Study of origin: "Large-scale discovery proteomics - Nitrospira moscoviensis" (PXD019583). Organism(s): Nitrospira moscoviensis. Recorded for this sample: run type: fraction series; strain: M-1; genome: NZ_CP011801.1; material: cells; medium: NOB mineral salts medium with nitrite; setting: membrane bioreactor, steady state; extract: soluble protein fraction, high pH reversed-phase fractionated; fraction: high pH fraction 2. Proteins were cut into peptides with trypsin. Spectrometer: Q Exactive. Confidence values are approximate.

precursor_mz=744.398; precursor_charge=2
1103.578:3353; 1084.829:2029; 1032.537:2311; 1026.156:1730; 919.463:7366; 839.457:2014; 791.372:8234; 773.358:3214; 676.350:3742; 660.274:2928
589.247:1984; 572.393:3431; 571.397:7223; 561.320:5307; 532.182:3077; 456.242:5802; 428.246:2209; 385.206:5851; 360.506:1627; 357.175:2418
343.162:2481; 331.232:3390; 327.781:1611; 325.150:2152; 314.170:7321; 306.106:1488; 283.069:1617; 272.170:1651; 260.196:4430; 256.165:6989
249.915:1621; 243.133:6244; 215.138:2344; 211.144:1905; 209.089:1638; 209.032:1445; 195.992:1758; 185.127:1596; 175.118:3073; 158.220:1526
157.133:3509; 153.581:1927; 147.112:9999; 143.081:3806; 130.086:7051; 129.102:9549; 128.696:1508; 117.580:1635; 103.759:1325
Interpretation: AALEAIKN[+0.9840]DTEALK (prob. 0.99)
Chemical formula: C64H110N16O24; Intensity explained: 65%; Cleavages seen: 11 of 13; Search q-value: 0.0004; Source protein: DUF4398 domain-containing protein (NITMOv2_0279, A0A0K2G6Y9); Measured neutral mass: 1486.781 Da
Explained peaks:
1103.578:3353 y10+; 1084.829:2029 ?; 1032.537:2311 ?; 1026.156:1730 ?; 919.463:7366 y8+; 839.457:2014 ?; 791.372:8234 y7+; 773.358:3214 y7-H2O+; 676.350:3742 y6+; 660.274:2928 ?
589.247:1984 ?; 572.393:3431 ?; 571.397:7223 ?; 561.320:5307 y5+; 532.182:3077 ?; 456.242:5802 b5+; 428.246:2209 a5+; 385.206:5851 b4+; 360.506:1627 ?; 357.175:2418 ?
343.162:2481 ?; 331.232:3390 y3+; 327.781:1611 ?; 325.150:2152 ?; 314.170:7321 int(ALE); 306.106:1488 ?; 283.069:1617 ?; 272.170:1651 ?; 260.196:4430 y2+; 256.165:6989 b3+
249.915:1621 ?; 243.133:6244 int(LE); 215.138:2344 int(LE-CO); 211.144:1905 ?; 209.089:1638 ?; 209.032:1445 ?; 195.992:1758 ?; 185.127:1596 int(AL); 175.118:3073 ?; 158.220:1526 ?
157.133:3509 int(AL-CO); 153.581:1927 ?; 147.112:9999 y1+; 143.081:3806 b2+; 130.086:7051 y1-NH3+; 129.102:9549 y1-H2O+; 128.696:1508 ?; 117.580:1635 ?; 103.759:1325 ?